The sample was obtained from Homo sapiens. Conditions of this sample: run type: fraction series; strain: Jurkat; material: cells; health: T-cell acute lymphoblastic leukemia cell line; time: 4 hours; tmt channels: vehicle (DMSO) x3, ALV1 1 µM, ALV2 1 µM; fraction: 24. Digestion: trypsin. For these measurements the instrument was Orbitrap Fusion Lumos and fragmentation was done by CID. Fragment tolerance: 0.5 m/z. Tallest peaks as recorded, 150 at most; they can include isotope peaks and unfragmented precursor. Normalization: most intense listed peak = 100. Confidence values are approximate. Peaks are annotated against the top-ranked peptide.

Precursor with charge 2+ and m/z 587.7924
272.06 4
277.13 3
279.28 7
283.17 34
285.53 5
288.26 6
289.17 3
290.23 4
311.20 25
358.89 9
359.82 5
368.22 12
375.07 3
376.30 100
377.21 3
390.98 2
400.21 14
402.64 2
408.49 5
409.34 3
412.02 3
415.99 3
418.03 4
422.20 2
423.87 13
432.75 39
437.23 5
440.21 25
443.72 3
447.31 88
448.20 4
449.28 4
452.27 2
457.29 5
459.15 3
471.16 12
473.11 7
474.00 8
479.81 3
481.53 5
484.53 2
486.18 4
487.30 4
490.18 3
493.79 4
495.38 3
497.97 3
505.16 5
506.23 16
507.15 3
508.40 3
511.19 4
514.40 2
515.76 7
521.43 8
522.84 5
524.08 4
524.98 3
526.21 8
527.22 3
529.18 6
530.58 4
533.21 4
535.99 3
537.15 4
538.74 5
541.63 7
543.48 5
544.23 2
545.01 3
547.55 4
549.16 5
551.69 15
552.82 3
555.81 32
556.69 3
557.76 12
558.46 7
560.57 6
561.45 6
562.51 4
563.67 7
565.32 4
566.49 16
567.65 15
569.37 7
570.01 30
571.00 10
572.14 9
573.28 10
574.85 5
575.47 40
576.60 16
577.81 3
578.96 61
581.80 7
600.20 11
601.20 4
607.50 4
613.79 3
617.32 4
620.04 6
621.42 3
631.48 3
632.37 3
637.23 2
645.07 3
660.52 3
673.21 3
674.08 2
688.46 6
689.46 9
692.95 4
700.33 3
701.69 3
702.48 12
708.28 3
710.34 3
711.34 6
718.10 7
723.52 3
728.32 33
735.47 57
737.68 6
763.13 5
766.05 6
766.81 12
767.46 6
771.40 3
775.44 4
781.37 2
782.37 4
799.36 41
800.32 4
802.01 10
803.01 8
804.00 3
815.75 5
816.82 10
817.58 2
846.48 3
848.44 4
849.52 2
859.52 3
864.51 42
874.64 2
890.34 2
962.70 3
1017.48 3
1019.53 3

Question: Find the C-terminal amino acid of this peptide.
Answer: Lysine (K)

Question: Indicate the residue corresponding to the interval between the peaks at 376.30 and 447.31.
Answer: The step is 71.01; alanine (A) has residue mass 71.04 and matches it.

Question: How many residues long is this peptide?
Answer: Length: 7 residues.

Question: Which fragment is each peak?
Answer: 376.30 y1, 447.31 y2, 575.47 y3, 735.47 y4, 368.22 y4++, 864.51 y5, 432.75 y5++, 506.23 y6++, 311.20 b2, 440.21 b3, 600.20 b4, 728.32 b5, 799.36 b6, 846.48 y5-H2O, 423.87 y5-H2O++, 422.20 b3-H2O, 710.34 b5-H2O, 781.37 b6-H2O, 782.37 b6-NH3, 283.17 a2, 578.96 precursor-H2O++, 377.21 y1 isotope, 448.20 y2 isotope, 576.60 y3 isotope, 601.20 b4 isotope, 800.32 b6 isotope

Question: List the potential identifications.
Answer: YFEC[+57.0215]QAK[+229.1629], probability 99%

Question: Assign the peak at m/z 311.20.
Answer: The ion observed at m/z 311.20 is b2. It represents the first 2 residues (YF), charge 1+.

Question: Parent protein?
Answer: Tubulin-folding cofactor B (TBCB, Q99426), residues 213 to 219.

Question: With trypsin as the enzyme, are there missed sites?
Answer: None were missed.

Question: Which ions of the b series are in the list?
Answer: b2, b3, b4, b5 and b6.